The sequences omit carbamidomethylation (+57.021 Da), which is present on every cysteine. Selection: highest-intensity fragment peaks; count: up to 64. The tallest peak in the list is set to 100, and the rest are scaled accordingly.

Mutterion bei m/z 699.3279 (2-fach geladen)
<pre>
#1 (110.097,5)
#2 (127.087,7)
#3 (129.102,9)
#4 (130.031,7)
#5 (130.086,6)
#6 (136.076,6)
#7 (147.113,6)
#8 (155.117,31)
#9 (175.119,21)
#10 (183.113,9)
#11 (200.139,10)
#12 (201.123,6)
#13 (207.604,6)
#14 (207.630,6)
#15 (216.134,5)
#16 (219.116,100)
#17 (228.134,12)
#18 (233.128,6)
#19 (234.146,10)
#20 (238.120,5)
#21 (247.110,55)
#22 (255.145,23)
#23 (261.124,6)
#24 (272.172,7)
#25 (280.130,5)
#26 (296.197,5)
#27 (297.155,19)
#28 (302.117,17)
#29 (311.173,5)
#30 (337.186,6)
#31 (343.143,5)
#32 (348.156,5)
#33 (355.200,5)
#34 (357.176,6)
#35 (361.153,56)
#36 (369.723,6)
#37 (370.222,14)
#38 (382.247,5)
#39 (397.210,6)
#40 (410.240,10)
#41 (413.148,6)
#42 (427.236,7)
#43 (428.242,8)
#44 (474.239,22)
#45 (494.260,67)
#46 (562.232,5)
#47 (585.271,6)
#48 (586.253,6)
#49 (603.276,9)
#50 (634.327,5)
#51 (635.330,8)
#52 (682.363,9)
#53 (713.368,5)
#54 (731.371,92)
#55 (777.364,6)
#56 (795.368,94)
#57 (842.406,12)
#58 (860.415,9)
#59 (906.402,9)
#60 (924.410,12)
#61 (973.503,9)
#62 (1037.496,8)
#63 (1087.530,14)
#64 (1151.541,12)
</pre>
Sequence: M[+15.9949]VNLEPGM[+15.9949]PYSK (secure, 99%)
Mods: oxidation on M1 and oxidation on M8
Chemical formula: C60H96N14O20S2
Calculated monoisotopic mass: 1396.6367 Da
Error: +3.3 ppm
Share of listed intensity explained: 75%
Cleavages seen: 8 of 11
Observed mass: 1396.641 Da
Residues the ladder does not order: M1-V2, P6-M8
Peak identities:
y1-H2O	129.102
y1-NH3	130.086
Imm-Y	136.076
y1	147.113
b2-CH4SO	183.113
internal NL-CO	200.139
y2-H2O	216.134
a2	219.116
internal NL	228.134
internal PY-CO	233.128
y2	234.146
b2	247.110
internal PY	261.124
b3-CH4SO	297.155
internal PGM[+15.9949]	302.117
b3-H2O	343.143
internal PYS	348.156
internal NLE	357.176
b3	361.153
y3	397.210
b4-CH4SO	410.240
b4	474.239
y4	494.260
internal PGM[+15.9949]PY	562.232
b5-H2O	585.271
b5-NH3	586.253
b5	603.276
y7-CH4SO	731.371
y7-H2O	777.364
y7	795.368
y8-CH4SO	860.415
y8-H2O	906.402
y8	924.410
y9-CH4SO	973.503
y9	1037.496
y10	1151.541

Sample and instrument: The digesting enzyme was trypsin. MS/MS on Q Exactive, fragmentation by HCD.